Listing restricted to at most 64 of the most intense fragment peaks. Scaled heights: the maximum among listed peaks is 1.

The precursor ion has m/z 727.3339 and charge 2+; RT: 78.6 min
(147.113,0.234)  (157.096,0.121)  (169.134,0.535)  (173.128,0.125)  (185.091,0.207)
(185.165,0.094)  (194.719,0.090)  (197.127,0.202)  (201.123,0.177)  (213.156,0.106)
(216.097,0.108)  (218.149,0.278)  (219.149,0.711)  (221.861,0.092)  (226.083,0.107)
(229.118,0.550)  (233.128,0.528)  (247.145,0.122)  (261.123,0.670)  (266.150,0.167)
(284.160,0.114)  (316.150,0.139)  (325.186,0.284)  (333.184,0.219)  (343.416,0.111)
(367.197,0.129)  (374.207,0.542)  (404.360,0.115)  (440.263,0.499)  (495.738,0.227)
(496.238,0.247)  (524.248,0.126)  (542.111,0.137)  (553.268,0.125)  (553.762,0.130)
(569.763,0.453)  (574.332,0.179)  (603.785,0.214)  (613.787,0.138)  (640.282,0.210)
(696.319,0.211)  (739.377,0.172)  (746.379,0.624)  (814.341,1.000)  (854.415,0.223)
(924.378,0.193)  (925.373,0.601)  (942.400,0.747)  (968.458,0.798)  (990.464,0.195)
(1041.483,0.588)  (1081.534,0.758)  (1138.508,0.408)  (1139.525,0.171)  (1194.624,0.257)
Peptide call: LDSPVQSSC[+57.0215]FDAK
ID confidence: high
Alternative assignments: -
Mods: carbamidomethylation on C9 | Error: -1.5 ppm | Share of listed intensity explained: 34% | Cleavages seen: 7 of 12 | Source protein: Alpha-2-macroglobulin (B9G79_16840, A0A1Z3NCB9) | Protein positions: 52-64 | Species: Bdellovibrio bacteriovorus | Stretches of unproven order: L1-D2, P4-V5, C9-D11
Peak identities: y1 147.113; a2 201.123; y2 218.149; b2 229.118; internal SPV-H2O 266.150; internal SPV 284.160; b3 316.150; internal PVQ 325.186; y10 2+ 569.763; y5 640.282; y7 814.341; y8-H2O 924.378; y8-NH3 925.373; y8 942.400; y10 1138.508

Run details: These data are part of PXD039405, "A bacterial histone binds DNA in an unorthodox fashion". Sample details: organism: Bdellovibrio bacteriovorus; material: cells; extract: whole cell extract; method: Q Exactive, HCD, 120 min gradient. Digestion protease: trypsin. Tandem mass spectra were obtained by HCD.